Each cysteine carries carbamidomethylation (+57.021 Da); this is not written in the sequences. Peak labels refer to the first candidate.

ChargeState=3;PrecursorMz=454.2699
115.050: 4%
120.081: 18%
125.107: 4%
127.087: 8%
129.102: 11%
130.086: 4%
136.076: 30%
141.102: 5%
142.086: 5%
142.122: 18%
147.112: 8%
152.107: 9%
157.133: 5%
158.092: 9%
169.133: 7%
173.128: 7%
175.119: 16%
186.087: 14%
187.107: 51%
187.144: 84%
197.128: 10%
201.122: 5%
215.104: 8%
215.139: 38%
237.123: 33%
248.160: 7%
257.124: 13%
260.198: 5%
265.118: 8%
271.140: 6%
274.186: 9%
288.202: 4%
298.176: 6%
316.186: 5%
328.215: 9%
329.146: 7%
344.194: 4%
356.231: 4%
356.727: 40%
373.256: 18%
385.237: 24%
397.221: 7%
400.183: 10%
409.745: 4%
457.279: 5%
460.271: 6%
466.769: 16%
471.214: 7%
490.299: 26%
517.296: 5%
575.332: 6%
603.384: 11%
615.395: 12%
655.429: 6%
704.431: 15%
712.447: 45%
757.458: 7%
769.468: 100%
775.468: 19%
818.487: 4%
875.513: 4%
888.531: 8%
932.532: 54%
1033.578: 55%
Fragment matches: y1 +R at 175.119 | y2 +V at 274.186 | y3 +V at 373.256 | y4 +K(gg) at 615.395 | y5 +P at 712.447 | y5²⁺ at 356.727 | y6 +G at 769.468 | y6²⁺ at 385.237 | y7 +Y at 932.532 | y7²⁺ at 466.769 | y8 +T at 1033.578 | y8²⁺ at 517.296 | b2 +LT at 215.139 | y1-NH3 at 158.092 | y3-NH3 at 356.231 | b2-H2O at 197.128 | a2 at 187.144 | internal TY-CO at 237.123 | internal TY at 265.118 | internal TIT-H2O at 298.176 | internal TIT at 316.186 | internal GPK(gg) at 397.221 | imm Y at 136.076
Peptide call: LTITYGPK(gg)VVR
ID confidence: 99%
Also possible: none close
PTMs: a diglycine remnant of ubiquitin on K8; Precursor error: +0.3 ppm; Intensity explained: 62%; Cleavages seen: 9 of 10; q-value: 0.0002; Protein: Fatty acid-binding protein, liver (Fabp1, P12710); Location: 50-60; Stretches of unproven order: L1-T2

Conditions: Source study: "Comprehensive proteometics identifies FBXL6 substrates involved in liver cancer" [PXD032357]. The sample was taken from Mus musculus. Sample conditions: material: liver tissue; health: hepatocellular carcinoma. Proteins were digested with trypsin. MS/MS on Orbitrap Fusion, fragmentation by HCD.